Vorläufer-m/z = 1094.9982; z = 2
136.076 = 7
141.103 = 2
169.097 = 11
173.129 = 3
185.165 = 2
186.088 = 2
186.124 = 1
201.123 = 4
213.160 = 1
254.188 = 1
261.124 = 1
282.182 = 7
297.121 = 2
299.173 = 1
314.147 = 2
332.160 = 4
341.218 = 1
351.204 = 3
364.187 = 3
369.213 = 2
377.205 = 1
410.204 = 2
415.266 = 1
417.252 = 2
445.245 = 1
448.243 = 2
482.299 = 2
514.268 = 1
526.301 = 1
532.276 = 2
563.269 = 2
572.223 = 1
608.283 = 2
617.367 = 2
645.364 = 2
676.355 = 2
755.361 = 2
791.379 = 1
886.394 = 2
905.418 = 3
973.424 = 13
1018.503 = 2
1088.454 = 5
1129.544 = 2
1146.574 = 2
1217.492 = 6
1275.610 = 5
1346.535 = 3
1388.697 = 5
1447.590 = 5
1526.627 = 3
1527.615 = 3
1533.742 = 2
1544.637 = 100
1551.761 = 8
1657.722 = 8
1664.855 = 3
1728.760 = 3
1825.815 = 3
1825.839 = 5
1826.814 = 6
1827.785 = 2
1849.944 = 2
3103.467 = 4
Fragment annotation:
- y13, 1544.64
- y8, 973.42
- int PA, 169.10
- y14, 1657.72
- imm. Y, 136.08
- int PAL, 282.18
- y10, 1217.49
- y12, 1447.59
- y9, 1088.45
- int YPA, 332.16
- b2, 201.12
- b3, 364.19
- y15, 1728.76
- y13-NH3, 1527.62
- y11, 1346.54
- a2, 173.13
- y13-H2O, 1526.63
- y16, 1825.82
- int PA-CO, 141.10
- b5, 532.28
- y5, 608.28
- a6, 617.37
- b6, 645.36
- y7, 886.39
- int YP, 261.12
- int LYPA, 445.25
- int PTEED, 572.22
- b5-H2O, 514.27
Sequence: SLYPALPTEEDSMFSTNMR
Posterior probability: 0.99
Monoisotopic mass: 2187.9817 Da
Error: +0.1 ppm
Protein match: Calpain-A-like isoform X4 (LOC113505203, A0A7E5WS21)
Species: Trichoplusia ni
Precursor neutral mass: 2187.982 Da
Order not shown by the fragments: S1-L2, M13-F14, S15-R19

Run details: Organisms in this study: Spodoptera frugiperda and Trichoplusia ni. Sample conditions: strain: High Five; material: cells; extract: tryptic peptides, high pH reversed-phase prefractionated; method: MaxQuant Andromeda peak list, HCD FTMS. Proteolytic enzyme: trypsin. Where isotope peaks gave a fragment's charge, it was converted to its singly charged m/z.